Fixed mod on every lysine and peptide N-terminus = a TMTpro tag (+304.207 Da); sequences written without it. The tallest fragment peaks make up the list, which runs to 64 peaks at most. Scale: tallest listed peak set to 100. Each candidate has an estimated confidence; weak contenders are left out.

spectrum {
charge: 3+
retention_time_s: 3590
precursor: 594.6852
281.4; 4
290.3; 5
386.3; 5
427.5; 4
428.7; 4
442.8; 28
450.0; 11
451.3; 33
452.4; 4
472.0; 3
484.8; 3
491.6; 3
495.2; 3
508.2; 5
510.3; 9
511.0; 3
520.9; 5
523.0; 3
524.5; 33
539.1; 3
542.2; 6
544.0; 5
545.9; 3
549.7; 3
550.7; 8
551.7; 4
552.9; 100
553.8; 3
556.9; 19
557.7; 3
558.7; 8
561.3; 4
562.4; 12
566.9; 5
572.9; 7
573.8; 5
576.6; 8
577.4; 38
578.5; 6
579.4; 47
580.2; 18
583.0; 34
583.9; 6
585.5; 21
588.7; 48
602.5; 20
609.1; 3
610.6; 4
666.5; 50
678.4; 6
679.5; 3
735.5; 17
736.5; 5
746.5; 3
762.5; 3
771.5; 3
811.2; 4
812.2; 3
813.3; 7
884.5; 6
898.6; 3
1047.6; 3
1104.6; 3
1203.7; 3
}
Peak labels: {"552.9": "b7^2+", "666.5": "b9^2+", "588.7": "precursor-H2O^3+", "579.4": "y2", "524.5": "b6^2+", "451.3": "y1", "442.8": "b5^2+", "602.5": "b8^2+", "580.2": "y2 13C", "735.5": "y4", "562.4": "y2-NH3 or y7-NH3^2+", "450.0": "y5^2+", "678.4": "y3", "884.5": "b5", "736.5": "y4 13C", "452.4": "y1 13C", "679.5": "y3 13C", "1104.6": "b7", "1047.6": "b6", "771.5": "b4", "898.6": "y5", "1203.7": "b8"}
Top hit: HLSELYGVQK
Confidence: 0.99
Modified residues: only the fixed ones; Elemental formula: C69[13C]14H134N16[15N]4O22; Theoretical neutral mass: 1781.0333 Da; Mass error: +0.3 ppm; Backbone bonds with an ion: 6 of 9; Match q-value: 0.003; Observed mass: 1781.034 Da

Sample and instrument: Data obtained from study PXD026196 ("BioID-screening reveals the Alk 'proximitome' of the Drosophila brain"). The sample under study is from Drosophila melanogaster. Recorded for this sample: material: larval brain; extract: streptavidin pull-down of biotinylated proteins. The enzyme used for digestion was trypsin. Acquisition: CID on Orbitrap Fusion Lumos. Fragments were measured at unit resolution, so match them within 0.5 m/z.